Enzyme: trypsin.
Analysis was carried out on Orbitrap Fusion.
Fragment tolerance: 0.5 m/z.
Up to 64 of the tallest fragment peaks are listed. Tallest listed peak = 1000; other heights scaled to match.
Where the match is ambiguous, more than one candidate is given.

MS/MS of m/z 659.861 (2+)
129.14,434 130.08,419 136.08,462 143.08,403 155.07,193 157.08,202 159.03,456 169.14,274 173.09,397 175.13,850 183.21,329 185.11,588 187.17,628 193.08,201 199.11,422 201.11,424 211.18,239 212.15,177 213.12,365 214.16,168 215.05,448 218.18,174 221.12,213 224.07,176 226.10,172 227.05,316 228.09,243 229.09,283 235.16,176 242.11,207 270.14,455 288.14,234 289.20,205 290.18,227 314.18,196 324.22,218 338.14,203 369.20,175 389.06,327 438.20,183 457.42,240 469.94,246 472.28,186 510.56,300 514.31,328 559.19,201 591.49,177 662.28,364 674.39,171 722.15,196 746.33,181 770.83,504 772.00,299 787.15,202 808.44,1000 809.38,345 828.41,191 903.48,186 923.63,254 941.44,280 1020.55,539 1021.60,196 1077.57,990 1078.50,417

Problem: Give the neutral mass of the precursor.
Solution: Computed: 1317.707 Da. Method: (m/z − 1.00728) × 2.

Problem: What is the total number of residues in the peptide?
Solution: 12 residues long.

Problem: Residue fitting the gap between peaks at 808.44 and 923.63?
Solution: Spacing 115.19 -> aspartate (D), residue mass 115.03.

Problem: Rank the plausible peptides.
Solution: AAVGPDFPIIYR
How sure: 99%

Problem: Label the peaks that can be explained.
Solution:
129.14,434 [unknown] 130.08,419 [unknown] 136.08,462 [immonium Y] 143.08,403 [b2] 155.07,193 [unknown] 157.08,202 [y1-H2O] 159.03,456 [unknown] 169.14,274 [unknown] 173.09,397 [unknown] 175.13,850 [y1] 183.21,329 [unknown] 185.11,588 [unknown] 187.17,628 [unknown] 193.08,201 [unknown] 199.11,422 [unknown] 201.11,424 [unknown] 211.18,239 [unknown] 212.15,177 [unknown] 213.12,365 [unknown] 214.16,168 [unknown] 215.05,448 [unknown] 218.18,174 [unknown] 221.12,213 [unknown] 224.07,176 [b3-H2O] 226.10,172 [unknown] 227.05,316 [unknown] 228.09,243 [unknown] 229.09,283 [unknown] 235.16,176 [unknown] 242.11,207 [b3] 270.14,455 [unknown] 288.14,234 [unknown] 289.20,205 [unknown] 290.18,227 [unknown] 314.18,196 [unknown] 324.22,218 [unknown] 338.14,203 [y2] 369.20,175 [unknown] 389.06,327 [unknown] 438.20,183 [unknown] 457.42,240 [unknown] 469.94,246 [unknown] 472.28,186 [unknown] 510.56,300 [unknown] 514.31,328 [unknown] 559.19,201 [unknown] 591.49,177 [unknown] 662.28,364 [unknown] 674.39,171 [unknown] 722.15,196 [unknown] 746.33,181 [unknown] 770.83,504 [unknown] 772.00,299 [unknown] 787.15,202 [unknown] 808.44,1000 [y6] 809.38,345 [y6 isotope] 828.41,191 [unknown] 903.48,186 [unknown] 923.63,254 [y7] 941.44,280 [unknown] 1020.55,539 [y8] 1021.60,196 [y8 isotope] 1077.57,990 [y9] 1078.50,417 [y9 isotope]

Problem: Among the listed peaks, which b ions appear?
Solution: b2 and b3.

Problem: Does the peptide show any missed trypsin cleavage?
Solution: No site was missed.

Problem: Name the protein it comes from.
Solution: Oxidoreductase (MSMEG_3137, A0QX14), residues 213 to 224.

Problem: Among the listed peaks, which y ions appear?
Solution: y1, y2, y6, y7, y8 and y9.